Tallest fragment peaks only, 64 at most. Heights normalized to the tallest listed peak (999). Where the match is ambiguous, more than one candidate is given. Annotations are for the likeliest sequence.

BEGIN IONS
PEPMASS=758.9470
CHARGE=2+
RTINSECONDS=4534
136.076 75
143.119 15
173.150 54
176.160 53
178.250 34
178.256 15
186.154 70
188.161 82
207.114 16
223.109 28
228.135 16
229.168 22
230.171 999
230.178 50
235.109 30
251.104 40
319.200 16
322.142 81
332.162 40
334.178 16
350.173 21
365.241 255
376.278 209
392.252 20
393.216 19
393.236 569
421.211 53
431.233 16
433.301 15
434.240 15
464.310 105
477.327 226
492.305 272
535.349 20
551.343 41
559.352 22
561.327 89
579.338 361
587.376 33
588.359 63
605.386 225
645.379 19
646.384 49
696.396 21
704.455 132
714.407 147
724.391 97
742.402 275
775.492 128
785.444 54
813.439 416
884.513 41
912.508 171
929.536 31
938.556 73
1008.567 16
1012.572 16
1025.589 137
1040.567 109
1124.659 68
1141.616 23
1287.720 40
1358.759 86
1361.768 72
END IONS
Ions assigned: 136.08 -> Y immonium | 207.11 -> int YA-28 | 223.11 -> int SY-28 | 228.14 -> int VQ | 230.17 -> whole tag | 235.11 -> int YA | 251.10 -> int SY | 322.14 -> int SYA | 332.16 -> int VSY-18 | 334.18 -> int YAV | 350.17 -> int VSY | 365.24 -> a1 | 376.28 -> y1 | 393.24 -> b1 | 421.21 -> int VSYA | 464.31 -> a2 | 477.33 -> y2 | 492.31 -> b2 | 551.34 -> a3 | 561.33 -> b3-18 | 579.34 -> b3 | 587.38 -> y3-18 | 588.36 -> y3-17 | 605.39 -> y3 | 704.46 -> y4 | 714.41 -> a4 | 724.39 -> b4-18 | 742.40 -> b4 | 775.49 -> y5 | 785.44 -> a5 | 813.44 -> b5 | 884.51 -> a6 | 912.51 -> b6 | 938.56 -> y6 | 1008.57 -> y7-17 | 1012.57 -> a7 | 1025.59 -> y7 | 1040.57 -> b7 | 1124.66 -> y8 | 1141.62 -> b8
Proposed peptides:
* [TMT6plex]-YVSYAVQTK[TMT6plex]	confident
Modifications: a TMT 6/10/11-plex tag on the N-terminus and a TMT 6/10/11-plex tag on K9
Calculated monoisotopic mass: 1515.8703 Da
Mass error: +6.0 ppm
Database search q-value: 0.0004
Protein match: Metallophosphoesterase (Dhaf_3376, B8G2P4)
Position in protein: 140-148
Measured neutral mass: 1515.879 Da
Order not fixed by the main ion series: none

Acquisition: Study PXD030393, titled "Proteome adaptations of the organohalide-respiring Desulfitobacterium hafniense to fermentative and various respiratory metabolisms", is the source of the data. The sample analysed here came from Desulfitobacterium hafniense DCB-2. Experimental condition: strain: DCB-2; material: cells; extract: OFF-Gel peptide fraction; fraction: 12. Protein digestion was performed with trypsin. The spectra come from Orbitrap Fusion Lumos, and fragmentation was by HCD.